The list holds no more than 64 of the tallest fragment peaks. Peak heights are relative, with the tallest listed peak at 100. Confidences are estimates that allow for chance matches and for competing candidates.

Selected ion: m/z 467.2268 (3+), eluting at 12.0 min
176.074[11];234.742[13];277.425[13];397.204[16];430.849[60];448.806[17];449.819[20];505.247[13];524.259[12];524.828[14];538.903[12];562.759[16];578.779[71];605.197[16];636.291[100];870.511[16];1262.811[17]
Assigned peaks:
| m/z | ion |
|---|---|
| 397.204 | y6^2 |
| 505.247 | y8^2 |
| 578.779 | y9^2 |
| 636.291 | y10^2 |
Call: KDFSESRNNRF [0.90]
Modified residues: none
Formula: C59H90N20O20
Mass error: -3.9 ppm
Matched intensity: 46%
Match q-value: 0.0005
Protein's organism: Mus musculus
Measured neutral mass: 1398.659 Da
Order not shown by the fragments: S4-E5, S6-F11

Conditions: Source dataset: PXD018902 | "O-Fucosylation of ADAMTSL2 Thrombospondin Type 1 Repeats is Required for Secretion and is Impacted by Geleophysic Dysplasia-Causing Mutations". The sample is from Mus musculus. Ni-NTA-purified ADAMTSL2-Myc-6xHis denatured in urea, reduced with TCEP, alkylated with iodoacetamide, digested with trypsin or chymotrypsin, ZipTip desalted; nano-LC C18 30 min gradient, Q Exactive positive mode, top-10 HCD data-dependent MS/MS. Conditions of this sample: strain: HEK293T (expression host); material: purified recombinant ADAMTSL2-Myc-6xHis protein. Enzyme used for proteolysis: chymotrypsin. Note that the data were acquired on Q Exactive with HCD fragmentation.